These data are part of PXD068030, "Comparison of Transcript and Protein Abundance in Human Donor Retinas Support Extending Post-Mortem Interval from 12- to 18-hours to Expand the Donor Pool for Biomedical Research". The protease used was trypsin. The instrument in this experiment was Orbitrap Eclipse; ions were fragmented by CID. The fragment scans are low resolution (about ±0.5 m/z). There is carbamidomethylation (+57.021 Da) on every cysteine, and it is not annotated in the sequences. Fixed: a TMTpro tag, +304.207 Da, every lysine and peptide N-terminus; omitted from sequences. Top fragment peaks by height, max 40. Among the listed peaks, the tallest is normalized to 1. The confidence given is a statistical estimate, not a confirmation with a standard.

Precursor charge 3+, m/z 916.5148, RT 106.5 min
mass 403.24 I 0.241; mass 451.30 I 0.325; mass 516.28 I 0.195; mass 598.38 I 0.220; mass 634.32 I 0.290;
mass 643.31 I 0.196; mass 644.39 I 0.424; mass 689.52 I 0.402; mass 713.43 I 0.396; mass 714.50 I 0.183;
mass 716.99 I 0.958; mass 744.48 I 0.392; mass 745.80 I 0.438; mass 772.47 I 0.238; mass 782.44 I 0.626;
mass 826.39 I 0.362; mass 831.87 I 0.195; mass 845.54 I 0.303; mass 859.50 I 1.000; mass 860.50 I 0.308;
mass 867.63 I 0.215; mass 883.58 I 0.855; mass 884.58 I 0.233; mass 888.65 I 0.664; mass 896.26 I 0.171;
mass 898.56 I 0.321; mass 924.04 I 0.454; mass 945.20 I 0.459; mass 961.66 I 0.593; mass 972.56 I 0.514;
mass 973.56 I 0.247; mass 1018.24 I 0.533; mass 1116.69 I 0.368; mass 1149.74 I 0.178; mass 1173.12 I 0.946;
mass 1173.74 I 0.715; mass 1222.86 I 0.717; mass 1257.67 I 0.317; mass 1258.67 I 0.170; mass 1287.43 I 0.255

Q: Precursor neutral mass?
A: From (m/z − 1.00728) × 3 we get 2746.523 Da.

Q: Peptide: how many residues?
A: 23 residues long.

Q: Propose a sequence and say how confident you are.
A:
1) VQVLTAGSLM[+15.9949]GLGDIISQQLVER, confident

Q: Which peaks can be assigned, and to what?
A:
m/z 403.24: y3
m/z 516.28: y4
m/z 644.39: y5
m/z 772.47: y6
m/z 859.50: y7
m/z 972.56: y8
m/z 1257.67: y11
m/z 744.48: b4
m/z 845.54: b5
m/z 1173.74: b9
m/z 689.52: b11++
m/z 745.80: b12++
m/z 831.87: b14++
m/z 888.65: b15++
m/z 945.20: b16++
m/z 1116.69: b19++
m/z 1222.86: b21++
m/z 1287.43: b22++
m/z 898.56: b6-H2O
m/z 1173.12: b20++ or y22++
m/z 860.50: y7 13C
m/z 1258.67: y11 13C

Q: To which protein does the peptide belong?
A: Mitochondrial inner membrane protein Mpv17 (MPV17, P39210), residues 18 to 40.

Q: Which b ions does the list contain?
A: b4, b5, b9, b11, b12, b14, b15, b16, b19, b21 and b22.

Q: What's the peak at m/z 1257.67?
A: m/z 1257.67 corresponds to y11, i.e. the last 11 residues (GDIISQQLVER), charge 1+.

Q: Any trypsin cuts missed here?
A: Zero missed sites.